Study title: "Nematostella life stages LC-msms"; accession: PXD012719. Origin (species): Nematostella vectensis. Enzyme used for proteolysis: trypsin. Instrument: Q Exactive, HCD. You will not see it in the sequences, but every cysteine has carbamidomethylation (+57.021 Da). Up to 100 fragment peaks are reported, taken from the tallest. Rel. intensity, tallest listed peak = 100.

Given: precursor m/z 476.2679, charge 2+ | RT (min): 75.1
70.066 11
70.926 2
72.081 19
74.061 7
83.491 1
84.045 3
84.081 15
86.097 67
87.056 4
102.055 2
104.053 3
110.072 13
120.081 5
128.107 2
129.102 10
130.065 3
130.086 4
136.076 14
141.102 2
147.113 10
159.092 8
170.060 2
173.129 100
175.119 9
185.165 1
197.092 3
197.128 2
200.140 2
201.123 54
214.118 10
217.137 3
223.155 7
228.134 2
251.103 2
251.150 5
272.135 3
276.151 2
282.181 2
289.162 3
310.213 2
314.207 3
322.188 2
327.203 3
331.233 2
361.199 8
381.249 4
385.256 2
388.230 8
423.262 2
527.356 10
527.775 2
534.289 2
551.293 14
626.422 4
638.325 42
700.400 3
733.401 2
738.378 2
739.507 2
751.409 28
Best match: SLLSYVNR
How sure: 99%
Molecular formula: C42H70N12O13 | Calculated mass: 950.5185 Da | Error: +2.9 ppm | Termini: one end was not made by the enzyme
Annotation: {"imm. V": 72.081, "imm. L/I": 86.097, "imm. N": 87.056, "imm. Y": 136.076, "a2": 173.129, "y1": 175.119, "b2": 201.123, "VN internal": 214.118, "SY internal": 251.103, "y2-17": 272.135, "y4^2": 276.151, "y2": 289.162, "b3": 314.207, "y3": 388.230, "y4": 551.293, "y5": 638.325, "y6-18": 733.401, "y6": 751.409}